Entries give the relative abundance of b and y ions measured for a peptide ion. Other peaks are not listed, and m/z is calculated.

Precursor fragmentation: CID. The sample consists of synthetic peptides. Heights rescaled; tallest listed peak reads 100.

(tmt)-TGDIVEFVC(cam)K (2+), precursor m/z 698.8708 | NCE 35
307.143 70 y2+
331.218 5 b1+
388.239 5 b2+
391.199 1 y6++
406.212 20 y3+
447.741 3 y7++
503.266 51 b3+
505.255 4 y8++
533.766 5 y9++
553.280 49 y4+
616.350 24 b4+
682.323 33 y5+
715.419 23 b5+
781.391 4 y6+
844.461 100 b6+
894.475 40 y7+
991.530 66 b7+
1066.524 6 y9+
1090.598 90 b8+
1250.629 21 b9+

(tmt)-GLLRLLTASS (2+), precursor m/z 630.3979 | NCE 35
193.082 3 y2+
287.192 7 b1+
365.167 2 y4+
374.222 1 y7++
391.776 12 b5++
400.276 11 b2+
430.764 3 y8++
448.318 21 b6++
478.251 6 y5+
487.306 4 y9++
498.842 24 b7++
513.360 17 b3+
534.361 55 b8++
577.877 100 b9++
591.335 16 y6+
669.461 8 b4+
747.436 7 y7+
782.545 5 b5+
860.520 10 y8+
895.629 10 b6+
973.604 6 y9+
996.677 6 b7+
1067.714 9 b8+
1154.746 1 b9+

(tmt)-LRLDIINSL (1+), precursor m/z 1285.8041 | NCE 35
499.355 9 b2+
612.439 5 b3+
727.466 100 b4+
840.550 13 b5+
943.557 4 y8+
953.635 7 b6+
1067.677 20 b7+
1154.709 26 b8+

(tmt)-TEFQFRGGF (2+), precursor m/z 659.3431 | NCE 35
223.108 3 y2+
280.129 3 y3+
331.218 14 b1+
429.716 2 y7++
436.230 7 y4+
460.260 50 b2+
494.238 5 y8++
519.782 100 b6++
548.293 14 b7++
576.804 33 b8++
583.299 15 y5+
607.329 29 b3+
711.357 13 y6+
735.387 65 b4+
858.426 68 y7+
882.456 33 b5+
987.468 29 y8+

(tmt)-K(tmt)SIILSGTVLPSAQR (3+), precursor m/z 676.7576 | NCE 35
231.127 1 y4++
279.653 5 y5++
294.218 5 b1++
337.734 13 b2++
374.215 1 y3+
385.730 4 y7++
394.276 46 b3++
436.253 15 y8++
450.818 78 b4++
461.247 7 y4+
464.764 1 y9++
507.360 95 b5++
508.280 10 y10++
550.876 57 b6++
558.299 87 y5+
564.822 7 y11++
579.387 42 b7++
587.428 5 b1+
621.364 100 y12++
629.910 54 b8++
679.445 8 b9++
721.422 8 y14++
735.987 87 b10++
770.452 32 y7+
784.513 18 b11++
828.029 11 b12++
863.548 5 b13++
871.500 24 y8+
900.628 29 b4+
927.577 52 b14++
928.521 61 y9+
1013.712 6 b5+
1015.553 43 y10+
1100.744 2 b6+
1128.637 20 y11+
1157.766 2 b7+
1241.721 9 y12+
1258.813 2 b8+
1354.805 2 y13+
1441.837 1 y14+
1470.966 2 b10+

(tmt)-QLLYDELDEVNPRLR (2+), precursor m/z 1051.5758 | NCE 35
358.229 9 b1+
471.313 12 b2+
499.773 1 y8++
541.357 8 y4+
556.315 3 y9++
584.397 16 b3+
620.836 2 y10++
655.400 3 y5+
678.349 1 y11++
747.460 11 b4+
754.468 12 y6+
816.423 1 y13++
862.487 100 b5+
872.965 7 y14++
883.511 67 y7+
907.978 5 b13++
964.520 14 b14++
991.530 18 b6+
998.538 33 y8+
1104.614 6 b7+
1111.622 9 y9+
1219.641 67 b8+
1240.664 49 y10+
1348.683 13 b9+
1355.691 4 y11+
1447.752 7 b10+
1518.755 4 y12+
1561.795 13 b11+
1631.839 2 y13+
1744.923 2 y14+
1814.949 3 b13+
1928.033 6 b14+

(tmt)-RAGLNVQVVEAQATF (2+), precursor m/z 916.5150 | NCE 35
386.271 3 b1+
466.230 1 y4+
484.796 12 b7++
534.330 17 b8++
537.267 1 y5+
583.864 14 b9++
627.414 3 b4+
648.385 42 b10++
666.309 1 y6+
683.904 38 b11++
741.457 5 b5+
747.933 86 b12++
765.378 2 y7+
783.452 100 b13++
833.976 65 b14++
840.525 8 b6+
968.584 15 b7+
1067.652 21 b8+
1166.721 26 b9+
1295.763 18 b10+
1366.800 15 b11+
1494.859 6 b12+
1565.896 3 b13+